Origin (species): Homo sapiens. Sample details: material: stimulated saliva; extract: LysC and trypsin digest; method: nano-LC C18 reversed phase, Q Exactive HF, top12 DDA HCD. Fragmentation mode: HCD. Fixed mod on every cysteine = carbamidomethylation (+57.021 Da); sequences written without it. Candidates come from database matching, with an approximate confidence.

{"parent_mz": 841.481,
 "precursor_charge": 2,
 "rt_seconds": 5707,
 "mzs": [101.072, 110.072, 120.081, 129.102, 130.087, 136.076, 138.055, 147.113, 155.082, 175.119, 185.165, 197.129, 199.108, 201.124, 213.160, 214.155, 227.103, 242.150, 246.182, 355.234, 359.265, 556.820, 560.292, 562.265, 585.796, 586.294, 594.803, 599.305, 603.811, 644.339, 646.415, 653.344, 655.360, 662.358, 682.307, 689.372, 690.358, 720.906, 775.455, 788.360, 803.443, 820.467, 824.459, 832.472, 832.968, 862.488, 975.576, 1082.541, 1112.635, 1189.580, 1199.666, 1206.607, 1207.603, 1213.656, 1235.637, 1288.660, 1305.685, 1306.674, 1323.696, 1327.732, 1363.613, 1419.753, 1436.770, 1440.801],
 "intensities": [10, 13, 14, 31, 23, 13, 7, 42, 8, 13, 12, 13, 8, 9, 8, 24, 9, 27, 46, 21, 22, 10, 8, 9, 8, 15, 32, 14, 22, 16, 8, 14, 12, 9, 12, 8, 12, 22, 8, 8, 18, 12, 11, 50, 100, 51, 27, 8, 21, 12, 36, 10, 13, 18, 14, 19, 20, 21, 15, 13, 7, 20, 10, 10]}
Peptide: QLLQSHISETSVIVK - confident
Modifications: none; Elemental formula: C74H128N20O24; Explained intensity: 75%; Cleavages seen: 11 of 14; Protein's organism: Homo sapiens; Residues the ladder does not order: Q1-L2, T10-V12
Fragment matches:
mz,ion
101.072,a1
110.072,H immonium
129.102,y1-H2O
130.087,y1-NH3
147.113,y1
185.165,internal VI-CO
201.124,internal IS
213.160,internal VI
214.155,a2
242.150,b2
246.182,y2
355.234,b3
359.265,y3
556.820,y10++
560.292,b10-H2O++
603.811,b11-H2O++
646.415,y6
653.344,b12-H2O++
655.360,y12-H2O++
662.358,b12++
689.372,b6-H2O
690.358,b6-NH3
720.906,y13++
775.455,y7
803.443,b7-NH3
820.467,b7
832.472,precursor-H2O++
832.968,precursor-NH3++
862.488,y8
975.576,y9
1112.635,y10
1199.666,y11
1206.607,b11-H2O
1207.603,b11-NH3
1305.685,b12-H2O
1306.674,b12-NH3
1323.696,b12
1327.732,y12
1419.753,b13-NH3
1436.770,b13
1440.801,y13